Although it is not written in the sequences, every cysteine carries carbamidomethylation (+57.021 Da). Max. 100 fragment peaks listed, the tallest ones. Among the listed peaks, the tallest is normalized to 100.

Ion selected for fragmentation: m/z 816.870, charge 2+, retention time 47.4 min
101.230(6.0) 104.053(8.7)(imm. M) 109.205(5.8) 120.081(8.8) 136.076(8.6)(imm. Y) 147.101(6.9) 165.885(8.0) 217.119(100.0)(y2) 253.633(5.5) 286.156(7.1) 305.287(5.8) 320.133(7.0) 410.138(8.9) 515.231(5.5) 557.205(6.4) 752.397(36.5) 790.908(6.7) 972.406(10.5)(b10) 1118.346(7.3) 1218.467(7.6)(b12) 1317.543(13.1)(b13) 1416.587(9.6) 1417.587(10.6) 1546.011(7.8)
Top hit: GGVNHTYGGEMDVVPT
Estimated confidence: fairly confident, 85%
PTMs: none
Molecular formula: C69H105N19O25S
Monoisotopic mass: 1631.7250 Da
Explained intensity: 48%
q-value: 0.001
Protein's organism: Bacillus amyloliquefaciens
Precursor neutral mass: 1631.725 Da
Peptide ends: one end was not made by the enzyme

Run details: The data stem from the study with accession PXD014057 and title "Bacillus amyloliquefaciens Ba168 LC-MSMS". Derived from Bacillus amyloliquefaciens. Proteolytic enzyme: trypsin. The experiment used Q Exactive as its mass spectrometer.